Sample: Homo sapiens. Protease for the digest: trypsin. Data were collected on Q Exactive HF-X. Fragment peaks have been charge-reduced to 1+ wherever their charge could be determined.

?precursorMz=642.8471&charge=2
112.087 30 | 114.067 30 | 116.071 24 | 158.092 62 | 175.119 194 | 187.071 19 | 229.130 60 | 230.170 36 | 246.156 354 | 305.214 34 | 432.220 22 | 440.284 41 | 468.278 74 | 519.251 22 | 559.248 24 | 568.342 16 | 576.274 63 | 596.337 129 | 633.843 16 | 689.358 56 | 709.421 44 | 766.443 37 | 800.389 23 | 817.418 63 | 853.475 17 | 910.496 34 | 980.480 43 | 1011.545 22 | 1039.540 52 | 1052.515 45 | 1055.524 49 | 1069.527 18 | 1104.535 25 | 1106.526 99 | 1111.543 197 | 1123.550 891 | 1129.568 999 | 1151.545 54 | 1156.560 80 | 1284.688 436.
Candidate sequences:
1. (+304.21)-YQLGSGEAR [0.99]
Modifications: a TMTpro tag on the N-terminus
Intensity explained: 42%
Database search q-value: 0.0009
Organism: Homo sapiens
Stretches of unproven order: none
Explained peaks:
112.087 → Imm-R-NH3
158.092 → y1-NH3
175.119 → y1
229.130 → y2-NH3
246.156 → y2
305.214 → whole tag
432.220 → y4
440.284 → a1
468.278 → b1
519.251 → y5
559.248 → y6-NH3
568.342 → a2
576.274 → y6
596.337 → b2
633.843 → precursor-H2O++
689.358 → y7
709.421 → b3
766.443 → b4
800.389 → y8-NH3
817.418 → y8
853.475 → b5
910.496 → b6
1011.545 → a7
1039.540 → b7
1284.688 → precursor